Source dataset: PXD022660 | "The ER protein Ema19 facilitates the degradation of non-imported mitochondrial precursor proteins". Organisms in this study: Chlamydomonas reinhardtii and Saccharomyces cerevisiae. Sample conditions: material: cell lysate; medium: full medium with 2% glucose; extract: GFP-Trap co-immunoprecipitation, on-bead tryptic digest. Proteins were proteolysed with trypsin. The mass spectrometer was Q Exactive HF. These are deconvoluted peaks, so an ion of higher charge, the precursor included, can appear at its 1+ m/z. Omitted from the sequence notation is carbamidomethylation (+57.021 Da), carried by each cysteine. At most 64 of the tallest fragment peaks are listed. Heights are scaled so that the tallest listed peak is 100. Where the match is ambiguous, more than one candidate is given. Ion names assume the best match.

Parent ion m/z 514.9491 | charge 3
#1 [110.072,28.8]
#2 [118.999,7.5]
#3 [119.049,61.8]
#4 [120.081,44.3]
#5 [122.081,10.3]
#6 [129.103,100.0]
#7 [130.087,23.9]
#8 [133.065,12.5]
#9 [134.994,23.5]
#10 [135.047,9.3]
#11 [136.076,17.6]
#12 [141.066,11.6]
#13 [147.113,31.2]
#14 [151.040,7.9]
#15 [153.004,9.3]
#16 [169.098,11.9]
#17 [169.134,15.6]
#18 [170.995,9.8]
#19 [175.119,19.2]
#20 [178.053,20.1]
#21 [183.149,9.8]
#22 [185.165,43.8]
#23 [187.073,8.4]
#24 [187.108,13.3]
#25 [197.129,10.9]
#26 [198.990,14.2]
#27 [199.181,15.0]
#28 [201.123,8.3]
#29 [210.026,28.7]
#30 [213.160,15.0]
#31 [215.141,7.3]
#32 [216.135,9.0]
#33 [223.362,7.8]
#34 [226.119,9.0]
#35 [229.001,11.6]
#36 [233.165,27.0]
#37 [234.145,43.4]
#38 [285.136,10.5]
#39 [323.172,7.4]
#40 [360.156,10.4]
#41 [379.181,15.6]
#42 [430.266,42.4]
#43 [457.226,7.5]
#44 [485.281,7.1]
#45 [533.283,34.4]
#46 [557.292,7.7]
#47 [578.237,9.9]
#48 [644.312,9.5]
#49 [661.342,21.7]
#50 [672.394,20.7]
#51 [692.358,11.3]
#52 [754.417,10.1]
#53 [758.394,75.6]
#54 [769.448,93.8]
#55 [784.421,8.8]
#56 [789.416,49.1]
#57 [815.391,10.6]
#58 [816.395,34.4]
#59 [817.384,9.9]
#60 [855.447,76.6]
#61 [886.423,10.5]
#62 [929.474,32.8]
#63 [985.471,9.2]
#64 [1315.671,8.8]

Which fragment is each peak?
y1 (147.113) | y2 (234.145) | y4 (430.266) | y6 (692.358) | y7 (789.416) | y11 (1315.671) | b9 2+ (557.292) | y1-H2O (129.103) | y1-NH3 (130.087) | y2-H2O (216.135) | int(PFD) (360.156) | Imm-H (110.072) | Imm-F (120.081)

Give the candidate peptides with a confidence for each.
KVLEFHPFDPVSK - very high, 99%